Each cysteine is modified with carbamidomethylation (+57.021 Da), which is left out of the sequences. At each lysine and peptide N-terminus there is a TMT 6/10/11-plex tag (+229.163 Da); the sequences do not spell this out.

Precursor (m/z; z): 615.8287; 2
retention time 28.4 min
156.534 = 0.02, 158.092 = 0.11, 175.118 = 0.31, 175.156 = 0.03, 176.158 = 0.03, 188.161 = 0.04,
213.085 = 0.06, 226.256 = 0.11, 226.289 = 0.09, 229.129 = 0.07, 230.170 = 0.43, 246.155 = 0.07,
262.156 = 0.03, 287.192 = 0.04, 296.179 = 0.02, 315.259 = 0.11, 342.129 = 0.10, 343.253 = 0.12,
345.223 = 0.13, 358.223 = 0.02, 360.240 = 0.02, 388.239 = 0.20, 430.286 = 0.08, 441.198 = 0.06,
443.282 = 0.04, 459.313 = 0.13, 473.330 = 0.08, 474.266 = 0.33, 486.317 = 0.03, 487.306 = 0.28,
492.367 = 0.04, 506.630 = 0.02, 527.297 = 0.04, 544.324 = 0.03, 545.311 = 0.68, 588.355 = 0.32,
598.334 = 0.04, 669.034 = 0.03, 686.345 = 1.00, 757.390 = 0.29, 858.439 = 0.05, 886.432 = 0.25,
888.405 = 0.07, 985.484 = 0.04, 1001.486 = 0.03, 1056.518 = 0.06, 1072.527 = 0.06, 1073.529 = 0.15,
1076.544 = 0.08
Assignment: LSDPDEVAR
How sure: almost certain, 99%
Could also be: none close
Mods: only the fixed ones | Formula: C49[13C]4H88N13[15N]O19 | Mass error: -2.1 ppm | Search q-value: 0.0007 | Protein: Protein C-ets-1 (ETS1, P14921) | Residues: 365-373 | Species: Homo sapiens | Residues the ladder does not order: P4-D5
Marked peaks: 158.092 [y1-NH3], 175.118 [y1], 213.085 [internal DP], 229.129 [y2-NH3], 230.170 [tag ion], 246.155 [y2], 315.259 [a1], 342.129 [internal PDE], 343.253 [b1], 345.223 [y3], 430.286 [b2], 441.198 [internal PDEV], 474.266 [y4], 527.297 [b3-H2O], 545.311 [b3], 686.345 [y6], 757.390 [b5], 858.439 [a6], 886.432 [b6], 888.405 [y8]

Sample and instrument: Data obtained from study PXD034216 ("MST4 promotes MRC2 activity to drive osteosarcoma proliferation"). Sample source (organism): Homo sapiens. The sample: strain: SaOS-2; material: osteosarcoma cells; tmt mix: MST4 overexpression and empty vector control, three replicates each. The enzyme used for digestion was trypsin. The measurements used Orbitrap Fusion as the mass spectrometer and HCD for fragmentation.